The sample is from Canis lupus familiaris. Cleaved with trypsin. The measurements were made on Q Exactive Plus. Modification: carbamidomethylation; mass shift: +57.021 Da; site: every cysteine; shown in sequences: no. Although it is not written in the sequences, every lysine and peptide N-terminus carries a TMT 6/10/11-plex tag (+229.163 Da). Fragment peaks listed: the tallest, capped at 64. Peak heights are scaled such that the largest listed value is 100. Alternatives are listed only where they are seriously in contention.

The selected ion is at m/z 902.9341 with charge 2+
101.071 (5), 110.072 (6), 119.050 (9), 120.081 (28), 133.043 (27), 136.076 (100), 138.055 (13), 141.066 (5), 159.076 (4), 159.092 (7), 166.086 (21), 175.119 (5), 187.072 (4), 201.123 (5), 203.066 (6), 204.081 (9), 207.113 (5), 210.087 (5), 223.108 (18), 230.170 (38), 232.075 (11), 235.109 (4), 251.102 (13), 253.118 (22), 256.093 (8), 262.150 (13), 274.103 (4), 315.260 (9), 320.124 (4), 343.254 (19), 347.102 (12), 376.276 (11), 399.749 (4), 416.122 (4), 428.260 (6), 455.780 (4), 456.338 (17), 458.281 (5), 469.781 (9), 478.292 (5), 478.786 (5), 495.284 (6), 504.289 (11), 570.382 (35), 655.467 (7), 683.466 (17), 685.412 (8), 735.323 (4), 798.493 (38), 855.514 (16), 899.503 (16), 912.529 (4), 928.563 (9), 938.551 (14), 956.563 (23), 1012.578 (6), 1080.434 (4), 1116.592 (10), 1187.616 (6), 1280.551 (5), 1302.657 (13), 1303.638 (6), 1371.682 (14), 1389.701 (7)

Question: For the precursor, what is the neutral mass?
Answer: 1803.854 Da, obtained as 2 × (m/z − 1.00728).

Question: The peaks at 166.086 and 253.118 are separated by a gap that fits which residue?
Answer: Here the gap is 87.032, a match for serine (S) with its residue mass of 87.032.

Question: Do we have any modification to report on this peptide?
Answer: No modifications to list.

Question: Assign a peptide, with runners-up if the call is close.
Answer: LLNLDGTCADSYSF, probability 99%

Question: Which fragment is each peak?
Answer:
120.081  immonium F
133.043  immonium C(cam)
136.076  immonium Y
141.066  GT-H2O internal
159.076  GT internal
166.086  y1
187.072  AD internal
203.066  DS internal
204.081  CA-CO internal
223.108  SY-CO internal
230.170  cleaved tag
232.075  CA internal
235.109  y2-H2O
251.102  SY internal
253.118  y2
256.093  DGT-H2O internal
274.103  DGT internal
315.260  a1
343.254  b1
347.102  CAD internal
456.338  b2
570.382  b3
655.467  a4
683.466  b4
798.493  b5
855.514  b6
928.563  a7
938.551  b7-H2O
956.563  b7
1116.592  b8
1302.657  b10
1371.682  b11-H2O
1389.701  b11

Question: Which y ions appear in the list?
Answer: y1 and y2.